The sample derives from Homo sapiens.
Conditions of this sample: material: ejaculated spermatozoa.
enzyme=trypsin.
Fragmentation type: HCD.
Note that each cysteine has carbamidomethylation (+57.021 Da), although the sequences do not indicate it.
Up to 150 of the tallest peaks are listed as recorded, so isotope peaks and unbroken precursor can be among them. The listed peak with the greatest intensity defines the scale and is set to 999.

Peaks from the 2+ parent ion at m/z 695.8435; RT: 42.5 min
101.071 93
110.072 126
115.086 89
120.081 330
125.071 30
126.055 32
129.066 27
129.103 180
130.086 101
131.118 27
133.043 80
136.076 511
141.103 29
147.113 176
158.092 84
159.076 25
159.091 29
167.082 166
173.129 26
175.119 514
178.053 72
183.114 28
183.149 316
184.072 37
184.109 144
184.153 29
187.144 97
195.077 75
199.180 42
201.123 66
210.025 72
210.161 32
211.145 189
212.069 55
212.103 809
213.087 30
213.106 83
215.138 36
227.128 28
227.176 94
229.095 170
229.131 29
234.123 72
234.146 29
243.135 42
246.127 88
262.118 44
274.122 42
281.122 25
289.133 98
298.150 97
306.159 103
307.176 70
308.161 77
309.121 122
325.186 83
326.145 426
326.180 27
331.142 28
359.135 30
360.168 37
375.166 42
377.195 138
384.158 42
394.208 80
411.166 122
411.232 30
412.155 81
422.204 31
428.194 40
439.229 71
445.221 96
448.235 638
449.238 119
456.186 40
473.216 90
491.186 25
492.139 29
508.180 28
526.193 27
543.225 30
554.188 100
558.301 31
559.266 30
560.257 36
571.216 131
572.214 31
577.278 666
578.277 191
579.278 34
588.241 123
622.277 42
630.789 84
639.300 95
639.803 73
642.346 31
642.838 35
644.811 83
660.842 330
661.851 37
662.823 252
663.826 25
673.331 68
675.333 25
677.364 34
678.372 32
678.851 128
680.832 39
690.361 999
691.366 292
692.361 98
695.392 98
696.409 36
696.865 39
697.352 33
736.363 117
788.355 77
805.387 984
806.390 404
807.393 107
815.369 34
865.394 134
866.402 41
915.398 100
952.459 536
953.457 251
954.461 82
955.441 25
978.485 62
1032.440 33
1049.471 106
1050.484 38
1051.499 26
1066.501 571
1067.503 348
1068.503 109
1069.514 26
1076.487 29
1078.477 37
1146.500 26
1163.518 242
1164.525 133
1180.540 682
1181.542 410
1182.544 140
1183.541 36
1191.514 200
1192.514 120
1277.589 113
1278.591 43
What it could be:
* LPNNFDIEAAMR - very high
Calculated monoisotopic mass: 1389.6711 Da
Cleavages seen: 11 of 11
From protein: Dynein axonemal heavy chain 7 (DNAH7, Q8WXX0)
Position in protein: 3760-3771
Measured neutral mass: 1389.672 Da
Order taken from the database: none
Interpreted peaks:
- 175.119: y(1)
- 306.159: y(2)
- 377.195: y(3)
- 448.235: y(4)
- 577.278: y(5)
- 690.361: y(6)
- 805.387: y(7)
- 952.459: y(8)
- 1066.501: y(9)
- 1180.540: y(10)
- 1277.589: y(11)
- 639.300: y(11)++
- 211.145: b(2)
- 325.186: b(3)
- 439.229: b(4)
- 158.092: y(1)-NH3
- 289.133: y(2)-NH3
- 360.168: y(3)-NH3
- 559.266: y(5)-H2O
- 560.257: y(5)-NH3
- 673.331: y(6)-NH3
- 788.355: y(7)-NH3
- 1049.471: y(9)-NH3
- 1163.518: y(10)-NH3
- 630.789: y(11)-NH3++
- 307.176: b(3)-H2O
- 308.161: b(3)-NH3
- 422.204: b(4)-NH3
- 183.149: a(2)
- 411.232: a(4)
- 184.109: int PN-CO
- 212.103: int PN
- 215.138: int IE-CO
- 229.095: int NN
- 234.123: int NF-CO
- 243.135: int IE
- 262.118: int NF
- 274.122: int AAM
- 326.145: int PNN
- 473.216: int PNNF
- 491.186: int NNFD
- 588.241: int PNNFD
- 120.081: immonium F
- 184.153: a(2) 13C
- 213.106: int PN 13C
- 449.238: y(4) 13C
- 578.277: y(5) 13C
- 579.278: y(5) 13C2
- 639.803: y(11)++ 13C
- 691.366: y(6) 13C
- 806.390: y(7) 13C
- 807.393: y(7) 13C2
- 953.457: y(8) 13C
- 954.461: y(8) 13C2
- 1067.503: y(9) 13C
- 1068.503: y(9) 13C2
- 1069.514: y(9) 13C3
- 1164.525: y(10)-NH3 13C
- 1181.542: y(10) 13C
- 1182.544: y(10) 13C2
- 1183.541: y(10) 13C3
- 1278.591: y(11) 13C